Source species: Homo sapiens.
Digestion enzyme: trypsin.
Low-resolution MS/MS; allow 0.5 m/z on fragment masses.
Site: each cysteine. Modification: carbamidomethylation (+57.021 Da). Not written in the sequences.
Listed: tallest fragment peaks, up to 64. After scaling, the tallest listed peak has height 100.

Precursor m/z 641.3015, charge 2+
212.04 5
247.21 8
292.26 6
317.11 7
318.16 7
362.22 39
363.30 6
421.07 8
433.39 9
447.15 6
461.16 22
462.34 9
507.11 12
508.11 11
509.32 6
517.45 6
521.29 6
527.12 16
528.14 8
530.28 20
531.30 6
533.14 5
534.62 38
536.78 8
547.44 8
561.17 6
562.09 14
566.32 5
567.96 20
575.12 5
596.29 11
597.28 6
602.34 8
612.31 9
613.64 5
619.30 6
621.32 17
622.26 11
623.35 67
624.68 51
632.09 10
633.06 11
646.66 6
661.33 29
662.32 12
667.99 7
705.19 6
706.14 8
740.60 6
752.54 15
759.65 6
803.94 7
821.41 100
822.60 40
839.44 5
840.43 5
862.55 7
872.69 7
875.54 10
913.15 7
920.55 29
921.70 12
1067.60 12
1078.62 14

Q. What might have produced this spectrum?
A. DVFVCMPTGAGK (99%)

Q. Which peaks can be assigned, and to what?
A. y8 (821.41), y8 isotope (822.60), b3 (362.22), y10++ (534.62), y9 (920.55), y7 (661.33), b4 (461.16), y6 (530.28), b5 (621.32), b6 (752.54), b10 (1078.62), y10 (1067.60), y9 isotope (921.70), y7 isotope (662.32), y5 or a4 (433.39), b4 isotope (462.34), y6 isotope (531.30), b3 isotope (363.30)

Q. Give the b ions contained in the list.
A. b3, b4, b5, b6 and b10.

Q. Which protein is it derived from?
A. ATP-dependent DNA helicase Q5 (RECQL5, O94762), residues 47 to 58.

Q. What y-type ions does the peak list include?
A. y6, y7, y8, y9 and y10.

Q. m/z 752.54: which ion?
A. m/z 752.54 is identified as b6, representing the first 6 residues (DVFVCM), charge 1+.